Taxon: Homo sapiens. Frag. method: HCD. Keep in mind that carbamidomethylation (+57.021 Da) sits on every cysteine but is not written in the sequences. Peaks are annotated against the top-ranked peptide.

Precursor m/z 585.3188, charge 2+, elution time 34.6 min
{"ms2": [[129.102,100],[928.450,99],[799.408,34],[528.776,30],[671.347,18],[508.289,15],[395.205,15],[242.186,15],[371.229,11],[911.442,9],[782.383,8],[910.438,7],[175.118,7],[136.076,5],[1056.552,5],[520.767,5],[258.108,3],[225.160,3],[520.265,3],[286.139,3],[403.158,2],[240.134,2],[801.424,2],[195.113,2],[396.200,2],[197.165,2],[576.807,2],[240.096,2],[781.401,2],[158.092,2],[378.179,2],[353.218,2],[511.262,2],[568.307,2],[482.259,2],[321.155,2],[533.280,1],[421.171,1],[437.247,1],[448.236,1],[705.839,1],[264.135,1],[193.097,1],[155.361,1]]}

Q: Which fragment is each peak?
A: y(1) +R = 175.118 | y(3) +GY = 395.205 | y(4) +L = 508.289 | y(5) +Y = 671.347 | y(6) +Q = 799.408 | y(7) +E = 928.450 | y(8) +K = 1056.552 | y(8) 2+ = 528.776 | b(2) +LK = 242.186 | b(3) +E = 371.229 | y(1)-NH3 = 158.092 | y(2)-NH3 = 321.155 | y(3)-NH3 = 378.179 | y(6)-NH3 = 782.383 | y(7)-H2O = 910.438 | y(8)-NH3 2+ = 520.265 | b(2)-NH3 = 225.160 | b(3)-H2O = 353.218 | b(4)-NH3 = 482.259 | precursor-NH3 2+ = 576.807 | internal EQ-H2O = 240.096 | internal EQ = 258.108 | internal EQY-H2O = 403.158 | internal EQY = 421.171 | Imm-Y = 136.076

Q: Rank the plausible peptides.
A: LKEQYLGYR
Chance of being right: 99%

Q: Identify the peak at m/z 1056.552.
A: Identity of m/z 1056.552: y(8) - the last 8 residues (KEQYLGYR), charge 1+.

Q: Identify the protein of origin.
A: Nucleoporin p58/p45 (NUP58, Q9BVL2), residues 413 to 421.

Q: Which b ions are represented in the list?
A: b2 and b3.